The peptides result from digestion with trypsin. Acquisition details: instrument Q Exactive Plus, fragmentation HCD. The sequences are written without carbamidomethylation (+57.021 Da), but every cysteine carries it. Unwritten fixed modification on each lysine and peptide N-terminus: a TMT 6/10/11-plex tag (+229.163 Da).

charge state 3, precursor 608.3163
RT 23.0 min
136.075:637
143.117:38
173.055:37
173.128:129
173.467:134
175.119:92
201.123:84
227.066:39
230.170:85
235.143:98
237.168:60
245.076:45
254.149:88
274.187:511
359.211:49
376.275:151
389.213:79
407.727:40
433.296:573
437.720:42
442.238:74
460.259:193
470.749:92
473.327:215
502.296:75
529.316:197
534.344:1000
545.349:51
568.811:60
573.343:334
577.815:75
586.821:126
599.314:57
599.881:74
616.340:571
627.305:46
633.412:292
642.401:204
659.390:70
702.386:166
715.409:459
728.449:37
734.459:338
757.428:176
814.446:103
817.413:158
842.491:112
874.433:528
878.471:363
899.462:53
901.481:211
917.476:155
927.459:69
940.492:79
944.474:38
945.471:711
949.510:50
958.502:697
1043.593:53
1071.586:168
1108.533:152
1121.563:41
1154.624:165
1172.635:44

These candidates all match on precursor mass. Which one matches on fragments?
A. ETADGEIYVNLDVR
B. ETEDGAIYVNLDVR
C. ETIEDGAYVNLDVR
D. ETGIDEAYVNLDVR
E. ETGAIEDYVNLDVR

Answer: C, ETIEDGAYVNLDVR.

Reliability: 0.99
Marked peaks: 136.075 -> imm. Y | 173.055 -> int(DG) | 175.119 -> y1 | 227.066 -> int(ED-H2O) | 230.170 -> whole tag | 245.076 -> int(ED) | 274.187 -> y2 | 359.211 -> b1 | 389.213 -> y3 | 460.259 -> b2 | 502.296 -> y4 | 545.349 -> a3 | 573.343 -> b3 | 599.314 -> y5-NH3 | 616.340 -> y5 | 702.386 -> b4 | 715.409 -> y6 | 817.413 -> b5 | 874.433 -> b6 | 878.471 -> y7 | 917.476 -> a7 | 927.459 -> b7-H2O | 945.471 -> b7 | 949.510 -> y8 | 1108.533 -> b8 | 1121.563 -> y10